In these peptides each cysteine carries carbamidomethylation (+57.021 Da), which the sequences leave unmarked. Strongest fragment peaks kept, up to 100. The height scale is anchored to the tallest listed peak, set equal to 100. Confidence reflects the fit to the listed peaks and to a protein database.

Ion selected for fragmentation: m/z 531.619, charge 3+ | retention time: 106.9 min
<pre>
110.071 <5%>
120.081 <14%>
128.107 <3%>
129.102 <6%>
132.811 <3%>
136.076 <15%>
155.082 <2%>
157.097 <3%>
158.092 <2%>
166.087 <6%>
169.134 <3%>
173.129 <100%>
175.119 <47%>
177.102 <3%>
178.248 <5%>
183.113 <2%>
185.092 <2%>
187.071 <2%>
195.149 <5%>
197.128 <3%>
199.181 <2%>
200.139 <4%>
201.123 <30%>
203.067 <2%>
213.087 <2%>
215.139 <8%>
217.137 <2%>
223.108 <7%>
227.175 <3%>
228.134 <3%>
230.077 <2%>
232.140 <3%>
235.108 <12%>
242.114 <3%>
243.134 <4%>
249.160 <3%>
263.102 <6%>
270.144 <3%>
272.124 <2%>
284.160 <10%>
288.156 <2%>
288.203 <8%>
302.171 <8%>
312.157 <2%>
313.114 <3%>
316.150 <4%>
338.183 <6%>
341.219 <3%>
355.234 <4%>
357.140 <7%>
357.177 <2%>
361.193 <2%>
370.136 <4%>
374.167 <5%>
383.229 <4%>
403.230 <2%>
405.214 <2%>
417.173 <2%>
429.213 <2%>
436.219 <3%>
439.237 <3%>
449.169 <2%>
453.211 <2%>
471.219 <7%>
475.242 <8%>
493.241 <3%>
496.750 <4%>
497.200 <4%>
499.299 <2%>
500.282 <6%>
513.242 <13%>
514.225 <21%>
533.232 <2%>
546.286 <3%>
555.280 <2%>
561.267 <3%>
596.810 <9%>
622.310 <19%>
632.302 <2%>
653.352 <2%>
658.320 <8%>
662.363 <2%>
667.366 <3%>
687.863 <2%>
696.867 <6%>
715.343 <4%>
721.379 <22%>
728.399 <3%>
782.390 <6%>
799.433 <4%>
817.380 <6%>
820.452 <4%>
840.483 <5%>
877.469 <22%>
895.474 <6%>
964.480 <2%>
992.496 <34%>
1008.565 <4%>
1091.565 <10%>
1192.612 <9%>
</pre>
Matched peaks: y1 at 175.119 | y2 at 338.183 | y3 at 475.242 | y4 at 622.310 | y5 at 721.379 | y5 2+ at 361.193 | y6 at 820.452 | y7 at 877.469 | y7 2+ at 439.237 | y8 at 992.496 | y8 2+ at 496.750 | y9 at 1091.565 | y9 2+ at 546.286 | y10 at 1192.612 | y10 2+ at 596.810 | y11 2+ at 653.352 | y12 2+ at 696.867 | b2 at 201.123 | b3 at 288.156 | y1-NH3 at 158.092 | y12-H2O 2+ at 687.863 | b2-H2O at 183.113 | b3-H2O at 270.144 | b4-H2O at 383.229 | a2 at 173.129 | int(GV-CO) at 129.102 | int(GV) at 157.097 | int(LT-H2O) at 197.128 | int(LT) at 215.139 | int(VDG) at 272.124 | int(SLT-H2O) at 284.160 | int(SLT) at 302.171 | int(TVD) at 316.150 | immonium H at 110.071 | immonium F at 120.081 | immonium Y at 136.076
Rank 1: TVSLTVDGVVFHYR (0.99)
Mods: none | Chemical formula: C73H113N19O21 | Calculated monoisotopic mass: 1591.8358 Da | Share of listed intensity explained: 62% | Bond coverage: 12 of 13 | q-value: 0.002 | Source protein: Versican core protein (VCAN, P13611) | Position in protein: 142-155 | Protein's organism: Homo sapiens | Observed mass: 1591.835 Da

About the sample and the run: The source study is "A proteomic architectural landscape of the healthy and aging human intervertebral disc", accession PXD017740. Taxon: Homo sapiens. The sample: material: intervertebral disc; extract: 4M guanidine hydrochloride extract, tryptic peptides; fraction: high pH reversed-phase fraction 2. Proteins were proteolysed with trypsin. Instrument: Orbitrap Fusion Lumos; fragmentation: HCD.